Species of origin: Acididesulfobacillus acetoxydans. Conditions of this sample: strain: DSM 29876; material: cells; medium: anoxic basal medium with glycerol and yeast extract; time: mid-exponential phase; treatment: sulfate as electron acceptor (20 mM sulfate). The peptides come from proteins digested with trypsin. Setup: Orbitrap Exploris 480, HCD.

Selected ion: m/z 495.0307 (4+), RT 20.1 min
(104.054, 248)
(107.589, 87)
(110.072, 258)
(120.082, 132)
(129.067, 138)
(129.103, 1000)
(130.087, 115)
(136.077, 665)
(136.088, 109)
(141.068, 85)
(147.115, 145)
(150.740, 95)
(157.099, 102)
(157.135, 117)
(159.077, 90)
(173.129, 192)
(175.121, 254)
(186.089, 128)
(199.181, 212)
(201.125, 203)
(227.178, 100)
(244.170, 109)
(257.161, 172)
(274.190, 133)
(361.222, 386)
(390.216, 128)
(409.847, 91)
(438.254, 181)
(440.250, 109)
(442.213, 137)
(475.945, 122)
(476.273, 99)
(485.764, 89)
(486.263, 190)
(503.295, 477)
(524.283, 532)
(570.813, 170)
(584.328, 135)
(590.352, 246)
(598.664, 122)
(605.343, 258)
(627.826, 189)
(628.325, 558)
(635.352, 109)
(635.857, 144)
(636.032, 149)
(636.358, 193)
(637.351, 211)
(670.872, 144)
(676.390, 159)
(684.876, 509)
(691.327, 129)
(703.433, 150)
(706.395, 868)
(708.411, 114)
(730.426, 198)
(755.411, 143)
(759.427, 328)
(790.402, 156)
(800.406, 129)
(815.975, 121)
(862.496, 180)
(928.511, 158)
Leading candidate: AGVLKHVSEKGYALYSVR - highly likely
PTMs: none
Molecular formula: C90H145N25O25
Calculated mass: 1976.0843 Da
Share of listed intensity explained: 33%
Cleavages seen: 10 of 17
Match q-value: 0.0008
Source protein: Sulfite reductase (NADPH) (DEACI_0669, A0A8S0X3E4)
Residues: 34-51
Protein's organism: Acididesulfobacillus acetoxydans
Precursor neutral mass: 1976.094 Da
Order taken from the database: L4-K10, G11-Y12
Ion assignments:
m/z 136.077: immonium Y
m/z 628.325: y(11)-NH3++
m/z 524.283: y(4)+
m/z 361.222: y(3)+
m/z 110.072: immonium H
m/z 175.121: y(1)+
m/z 636.358: b(12)++ iso2
m/z 627.826: y(11)-H2O++
m/z 438.254: y(15)++++
m/z 257.161: y(2)-NH3+
m/z 928.511: y(8)+
m/z 636.032: y(17)+++
m/z 670.872: b(13)++
m/z 635.857: b(12)++ iso1
m/z 129.067: b(2)+
m/z 274.190: y(2)+
m/z 708.411: y(6)+
m/z 635.352: b(12)++